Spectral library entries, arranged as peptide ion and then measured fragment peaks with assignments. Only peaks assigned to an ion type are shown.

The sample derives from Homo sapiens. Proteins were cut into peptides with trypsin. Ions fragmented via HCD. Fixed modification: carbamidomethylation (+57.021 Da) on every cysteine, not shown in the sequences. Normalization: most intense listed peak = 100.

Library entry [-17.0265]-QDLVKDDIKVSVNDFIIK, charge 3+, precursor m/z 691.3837
-----
120.081  8% = F immonium
129.103  100% = y1-18
130.087  10% = y1-17
147.113  24% = y1
242.185  11% = y2-18
260.198  12% = y2
340.151  6% = b3
359.157  6% = internal KDD
373.282  8% = y3
411.224  9% = a4
439.221  7% = b4
472.245  34% = internal KDDI
569.315  25% = b10^2+
581.848  19% = y10^2+
638.383  26% = y11^2+
682.345  11% = b6
749.422  35% = y6
753.412  8% = y13^2+
776.898  11% = b14^2+
797.365  76% = b7
817.466  8% = y14^2+
817.974  8% = y14^2+ isotope
848.499  8% = y7
910.449  31% = b8
935.524  82% = y8
1034.589  53% = y9
-----
Match probability: 0.99

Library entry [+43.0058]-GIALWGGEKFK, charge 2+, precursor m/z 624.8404
-----
120.080  13% = F immonium
129.102  100% = y1-18
130.086  10% = y1-17
147.113  23% = y1
159.092  17% = W immonium
185.129  7% = internal IA
186.124  23% = a2
214.118  61% = b2
244.093  4% = internal GGE
276.172  5% = y2-18
285.156  89% = b3
294.182  12% = y2
372.189  6% = internal GGEK
398.241  9% = b4
417.711  5% = y7-17^2+
422.277  14% = y3
426.225  5% = y7^2+
430.172  11% = internal WGGE
482.768  6% = y8^2+
518.286  4% = y9^2+
608.341  6% = y5
665.362  43% = y6
851.441  56% = y7
964.523  26% = y8
1035.560  22% = y9
-----
Match probability: 0.99

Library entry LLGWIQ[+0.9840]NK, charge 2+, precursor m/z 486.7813
-----
129.103  17% = y1-18
130.087  5% = y1-17
143.119  6% = internal LG-28
147.113  9% = y1
159.092  13% = W immonium
171.114  3% = internal LG
199.181  100% = a2
215.140  2% = internal IQ[+0.9840]-28
216.114  6% = internal GW-28
227.177  24% = b2
243.135  5% = internal IQ[+0.9840]
243.147  2% = y2-18
244.095  1% = internal Q[+0.9840]N
244.109  29% = internal GW
244.129  5% = y2-17
261.157  31% = y2
272.177  2% = internal WI-28
284.198  4% = b3
300.173  2% = internal WI
336.673  2% = y5-17^2+
357.195  16% = internal LGW
372.190  17% = y3-18
373.174  4% = y3-17
390.200  21% = y3
429.214  1% = internal WIQ[+0.9840]
442.284  4% = a4
470.279  2% = b4
503.285  23% = y4
689.365  9% = y5
729.361  4% = y6-17
746.387  88% = y6
842.446  1% = y7-17
859.471  21% = y7
-----
Match probability: 0.99

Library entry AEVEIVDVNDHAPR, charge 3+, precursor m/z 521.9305
-----
110.071  5% = H immonium
173.092  85% = a2
175.118  12% = y1
187.107  6% = internal VD-28
201.086  100% = b2
201.123  49% = internal EV-28
215.102  12% = internal VD
215.139  37% = internal EI-28
229.118  70% = internal EV
243.133  15% = internal EI
272.171  36% = y2
300.155  16% = b3
328.185  5% = internal IVD
342.200  19% = internal VEI
343.207  29% = y3
355.171  12% = y6^2+
404.704  32% = y7^2+
429.196  6% = b4
462.220  41% = y8^2+
480.267  50% = y4
502.743  5% = y9-18^2+
511.753  68% = y9^2+
568.296  45% = y10^2+
595.292  17% = y5
623.809  28% = y11-18^2+
632.814  37% = y11^2+
682.349  20% = y12^2+
709.333  41% = y6
808.403  27% = y7
923.431  69% = y8
1022.502  38% = y9
1135.586  11% = y10
-----
Match probability: 0.99

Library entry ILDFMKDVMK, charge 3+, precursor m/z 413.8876
-----
86.097  100% = L/I immonium
104.053  9% = M immonium
120.081  18% = F immonium
129.102  16% = y1-18
130.086  11% = y1-17
147.112  14% = y1
199.180  11% = a2
201.123  5% = internal LD-28
227.174  3% = b2
229.117  8% = internal LD
235.107  12% = internal DF-28
244.128  1% = internal KD
260.141  2% = y2-18
263.102  4% = internal DF
278.152  6% = y2
342.201  1% = b3
343.196  2% = internal KDV
375.169  2% = internal MKD
376.186  4% = internal LDF
377.224  5% = y3
449.729  11% = y7^2+
474.237  4% = y4-18
492.246  5% = y4
507.242  11% = y8^2+
522.239  2% = internal DFMK
563.784  8% = y9^2+
620.342  9% = y5
751.380  10% = y6
898.447  6% = y7
1013.479  5% = y8
-----
Match probability: 0.99

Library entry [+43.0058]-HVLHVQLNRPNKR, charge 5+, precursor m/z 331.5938
-----
153.077  12% = a1
158.092  9% = y1-17
175.119  100% = y1
181.072  13% = b1
209.139  17% = internal HV-28
237.134  19% = internal HV
251.150  12% = internal LH
265.645  11% = b4^2+
280.140  20% = b2
303.214  25% = y2
315.179  13% = b5^2+
327.195  11% = y5-17^2+
335.709  31% = y5^2+
350.218  24% = internal VLH
370.694  23% = b6-17^2+
384.217  40% = y6-17^2+
392.730  77% = y6^2+
417.257  9% = y3
421.246  11% = y10^3+
449.271  31% = y7^2+
504.787  40% = y8-17^2+
513.299  30% = y8^2+
514.309  31% = y4
530.282  11% = b4
562.835  20% = y9^2+
-----
Match probability: 0.99